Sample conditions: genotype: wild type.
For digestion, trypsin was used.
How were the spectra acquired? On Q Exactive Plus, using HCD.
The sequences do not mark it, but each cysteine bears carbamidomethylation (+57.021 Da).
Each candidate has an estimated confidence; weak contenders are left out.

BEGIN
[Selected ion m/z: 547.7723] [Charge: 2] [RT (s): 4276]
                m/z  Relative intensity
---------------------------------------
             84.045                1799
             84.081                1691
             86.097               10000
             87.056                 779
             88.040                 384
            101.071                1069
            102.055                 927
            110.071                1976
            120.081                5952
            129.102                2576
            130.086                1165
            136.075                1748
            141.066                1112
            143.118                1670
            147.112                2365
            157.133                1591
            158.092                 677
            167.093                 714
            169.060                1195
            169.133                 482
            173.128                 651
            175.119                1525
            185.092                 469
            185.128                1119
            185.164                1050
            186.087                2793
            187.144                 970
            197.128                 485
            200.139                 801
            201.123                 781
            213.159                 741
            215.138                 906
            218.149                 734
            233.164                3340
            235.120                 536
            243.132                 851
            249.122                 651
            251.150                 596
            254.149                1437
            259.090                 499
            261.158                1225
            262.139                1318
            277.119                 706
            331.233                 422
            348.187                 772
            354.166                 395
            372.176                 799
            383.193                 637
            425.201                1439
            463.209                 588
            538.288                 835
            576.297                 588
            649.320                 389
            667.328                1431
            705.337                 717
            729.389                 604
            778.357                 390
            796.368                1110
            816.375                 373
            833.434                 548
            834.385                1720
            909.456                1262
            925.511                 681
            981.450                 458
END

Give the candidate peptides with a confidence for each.
1. LFEELDSNK [secure]

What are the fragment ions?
{"immonium E-H2O": 84.045, "immonium K-NH3": 84.081, "immonium L/I": 86.097, "immonium N": 87.056, "immonium D": 88.040, "immonium E": 102.055, "immonium F": 120.081, "y1-H2O": 129.102, "y1-NH3": 130.086, "y1": 147.112, "a2": 233.164, "b2": 261.158, "y3": 348.187, "int(EEL-H2O)": 354.166, "int(EEL)": 372.176, "y4": 463.209, "y5": 576.297, "y6": 705.337, "b7-H2O": 816.375, "b7": 834.385, "y8": 981.450}
Apparently also in the isolation window: ANLEELYDK (2+), giving b2 186.087, y2 262.139, y3 425.201, y4 538.288, y5 667.328, y6 796.368, y7 909.456